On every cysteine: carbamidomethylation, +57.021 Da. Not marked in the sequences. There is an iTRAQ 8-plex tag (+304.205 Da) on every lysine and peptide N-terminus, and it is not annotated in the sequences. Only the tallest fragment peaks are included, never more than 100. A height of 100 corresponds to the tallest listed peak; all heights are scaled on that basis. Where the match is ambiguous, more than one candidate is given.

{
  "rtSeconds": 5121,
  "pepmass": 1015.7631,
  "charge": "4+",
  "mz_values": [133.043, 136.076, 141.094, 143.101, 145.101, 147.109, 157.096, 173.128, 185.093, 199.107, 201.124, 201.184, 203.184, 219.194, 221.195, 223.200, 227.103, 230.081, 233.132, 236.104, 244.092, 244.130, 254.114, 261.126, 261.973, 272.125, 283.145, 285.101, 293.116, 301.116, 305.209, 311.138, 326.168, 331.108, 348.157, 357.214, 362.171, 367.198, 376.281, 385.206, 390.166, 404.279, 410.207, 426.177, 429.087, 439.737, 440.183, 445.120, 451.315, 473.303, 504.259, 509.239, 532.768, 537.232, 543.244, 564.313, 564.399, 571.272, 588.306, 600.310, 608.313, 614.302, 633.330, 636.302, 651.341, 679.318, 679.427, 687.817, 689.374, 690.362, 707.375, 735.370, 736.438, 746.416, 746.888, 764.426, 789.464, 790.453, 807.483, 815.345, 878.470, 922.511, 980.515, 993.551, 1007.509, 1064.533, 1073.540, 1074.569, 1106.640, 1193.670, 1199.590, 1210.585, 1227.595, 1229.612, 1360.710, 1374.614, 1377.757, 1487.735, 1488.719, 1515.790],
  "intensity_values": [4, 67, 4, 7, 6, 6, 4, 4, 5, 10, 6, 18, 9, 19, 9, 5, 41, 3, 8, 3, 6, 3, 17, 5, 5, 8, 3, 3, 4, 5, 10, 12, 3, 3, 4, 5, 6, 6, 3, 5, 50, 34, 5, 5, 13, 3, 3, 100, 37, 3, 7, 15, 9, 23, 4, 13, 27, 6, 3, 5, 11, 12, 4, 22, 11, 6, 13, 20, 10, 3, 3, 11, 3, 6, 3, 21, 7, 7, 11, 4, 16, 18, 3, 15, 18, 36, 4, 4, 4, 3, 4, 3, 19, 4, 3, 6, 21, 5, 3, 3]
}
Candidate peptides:
- VCSINEGYM(ox)ISTCLPEYFVVPSSLADQDLK (almost certain)
Modified residues: oxidation on M9 | Theoretical neutral mass: 4059.0141 Da | Cleavages seen: 19 of 29 | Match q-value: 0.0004
Fragment ions: C(cam) immonium 133.043, Y immonium 136.076, int. PSS-H2O 254.114, int. PSS 272.125, int. NEG 301.116, intact tag 305.209, int. M(ox)IS 348.157, a1 376.281, int. PSSL 385.206, int. PEY 390.166, b1 404.279, int. YFV 410.207, int. EYF 440.183, y1 451.315, int. PEYF 537.232, b2 564.313, y2 564.399, int. PSSLAD 571.272, b3-H2O 633.330, int. PEYFV 636.302, b3 651.341, y3 679.427, y10++ 689.374, int. PEYFVV 735.370, a4 736.438, b4-H2O 746.416, b4 764.426, y4-H2O 789.464, y4-NH3 790.453, y4 807.483, b5 878.470, y5 922.511, y6 993.551, b6 1007.509, b7 1064.533, y7 1106.640, y8 1193.670, a8 1199.590, b8-NH3 1210.585, b8 1227.595, y10-NH3 1360.710, b9 1374.614, y10 1377.757, b10 1487.735, b10 13C 1488.719

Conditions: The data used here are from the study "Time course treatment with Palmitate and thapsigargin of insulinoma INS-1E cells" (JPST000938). The sample derives from Rattus rattus. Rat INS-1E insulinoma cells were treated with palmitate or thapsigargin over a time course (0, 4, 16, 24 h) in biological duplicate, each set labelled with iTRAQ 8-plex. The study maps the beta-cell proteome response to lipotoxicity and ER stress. Sample conditions: material: INS-1E insulinoma cells; strain: INS-1E. Peptides were generated by digestion with trypsin. Tandem mass spectra were obtained on LTQ Orbitrap Velos by means of HCD fragmentation.